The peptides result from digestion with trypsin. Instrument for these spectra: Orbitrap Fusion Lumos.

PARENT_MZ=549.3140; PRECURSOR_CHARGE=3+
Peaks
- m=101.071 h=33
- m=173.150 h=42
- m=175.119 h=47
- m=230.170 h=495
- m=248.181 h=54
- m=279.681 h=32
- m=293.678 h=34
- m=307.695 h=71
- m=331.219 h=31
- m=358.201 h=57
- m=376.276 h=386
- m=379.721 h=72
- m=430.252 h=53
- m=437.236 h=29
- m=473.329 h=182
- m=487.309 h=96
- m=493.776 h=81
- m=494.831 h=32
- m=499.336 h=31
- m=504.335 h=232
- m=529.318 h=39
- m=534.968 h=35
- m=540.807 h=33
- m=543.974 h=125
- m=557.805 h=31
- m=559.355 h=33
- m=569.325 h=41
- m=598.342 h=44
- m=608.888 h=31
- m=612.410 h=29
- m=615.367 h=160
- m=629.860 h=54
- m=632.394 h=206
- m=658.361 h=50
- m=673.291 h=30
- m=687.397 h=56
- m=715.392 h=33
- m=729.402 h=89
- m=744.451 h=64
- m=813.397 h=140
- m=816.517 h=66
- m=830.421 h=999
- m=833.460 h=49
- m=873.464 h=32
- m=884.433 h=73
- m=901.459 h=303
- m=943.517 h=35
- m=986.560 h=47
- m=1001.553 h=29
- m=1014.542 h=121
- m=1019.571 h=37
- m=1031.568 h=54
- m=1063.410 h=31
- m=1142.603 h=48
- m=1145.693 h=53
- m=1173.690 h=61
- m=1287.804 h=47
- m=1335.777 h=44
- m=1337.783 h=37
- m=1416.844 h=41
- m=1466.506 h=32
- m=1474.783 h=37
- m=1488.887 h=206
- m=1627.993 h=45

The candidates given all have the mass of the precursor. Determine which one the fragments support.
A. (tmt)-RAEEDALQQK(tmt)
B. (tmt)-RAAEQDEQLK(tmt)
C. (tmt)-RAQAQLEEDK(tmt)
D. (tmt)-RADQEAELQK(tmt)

Best fit: A

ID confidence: near certain
Fragment annotation:
y_1: 376.28
y_2: 504.34
y_3: 632.39
y_5: 816.52
b_3^2+: 293.68
b_4: 715.39
b_4^2+: 358.20
b_5: 830.42
b_6: 901.46
b_7: 1014.54
b_8: 1142.60
y_2-NH3: 487.31
y_3-NH3: 615.37
b_3-NH3: 569.33
b_5-NH3: 813.40
b_6-NH3: 884.43
a_4: 687.40
a_6: 873.46
immonium Q: 101.07
tag ion: 230.17